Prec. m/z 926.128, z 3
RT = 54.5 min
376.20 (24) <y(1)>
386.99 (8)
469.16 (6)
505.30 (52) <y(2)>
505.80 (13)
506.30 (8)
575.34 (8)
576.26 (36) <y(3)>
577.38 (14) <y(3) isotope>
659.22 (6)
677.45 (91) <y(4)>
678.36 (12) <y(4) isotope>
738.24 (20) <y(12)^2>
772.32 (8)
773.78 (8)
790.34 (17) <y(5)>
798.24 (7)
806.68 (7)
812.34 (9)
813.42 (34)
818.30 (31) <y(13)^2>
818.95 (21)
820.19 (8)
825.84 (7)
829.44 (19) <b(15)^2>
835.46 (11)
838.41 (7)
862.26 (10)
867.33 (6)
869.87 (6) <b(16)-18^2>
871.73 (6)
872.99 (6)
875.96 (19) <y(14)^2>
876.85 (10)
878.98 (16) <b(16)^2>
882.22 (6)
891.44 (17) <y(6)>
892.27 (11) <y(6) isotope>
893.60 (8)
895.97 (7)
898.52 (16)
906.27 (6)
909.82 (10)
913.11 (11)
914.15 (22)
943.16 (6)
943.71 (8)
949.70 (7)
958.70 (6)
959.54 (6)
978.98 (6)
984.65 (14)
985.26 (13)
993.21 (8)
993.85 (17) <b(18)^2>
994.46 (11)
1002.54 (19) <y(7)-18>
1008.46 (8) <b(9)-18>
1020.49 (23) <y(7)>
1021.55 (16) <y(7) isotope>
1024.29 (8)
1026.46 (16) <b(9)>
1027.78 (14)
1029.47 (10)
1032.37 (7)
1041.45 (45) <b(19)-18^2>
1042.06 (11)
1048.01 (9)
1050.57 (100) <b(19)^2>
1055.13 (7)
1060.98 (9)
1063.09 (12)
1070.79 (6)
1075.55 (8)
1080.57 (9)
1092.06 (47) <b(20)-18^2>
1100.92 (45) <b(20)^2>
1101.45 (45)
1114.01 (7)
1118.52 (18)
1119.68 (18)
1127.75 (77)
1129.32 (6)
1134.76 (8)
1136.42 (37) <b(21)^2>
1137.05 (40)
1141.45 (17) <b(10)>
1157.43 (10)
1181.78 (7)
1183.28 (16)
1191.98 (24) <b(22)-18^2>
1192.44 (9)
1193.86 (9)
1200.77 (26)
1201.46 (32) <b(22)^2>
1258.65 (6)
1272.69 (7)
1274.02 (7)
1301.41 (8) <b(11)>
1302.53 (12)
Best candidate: FVDEHTLALDC(+57.02)PDGSVETLTAEK(+229.16)
Conf.: very high
Modifications: carbamidomethylation on C11 and a TMT 6/10/11-plex tag on K23
Formula: C117[13C]4H191N28[15N]O43S
Monoisotopic mass: 2775.3476 Da
Explained intensity: 50%
Bonds covered: 11 of 22
Neutral mass: 2775.362 Da
Residues the ladder does not order: F1-L9, P12-S15

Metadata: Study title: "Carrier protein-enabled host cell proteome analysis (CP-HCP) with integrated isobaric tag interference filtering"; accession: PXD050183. Sample species: Escherichia coli. The sample: strain: DH5-alpha; material: cell lysate digest; medium: LB broth. The digestion used trypsin. Mass spectrometer Orbitrap Fusion, fragmentation CID. MS2 resolution: low (0.5 m/z tolerance).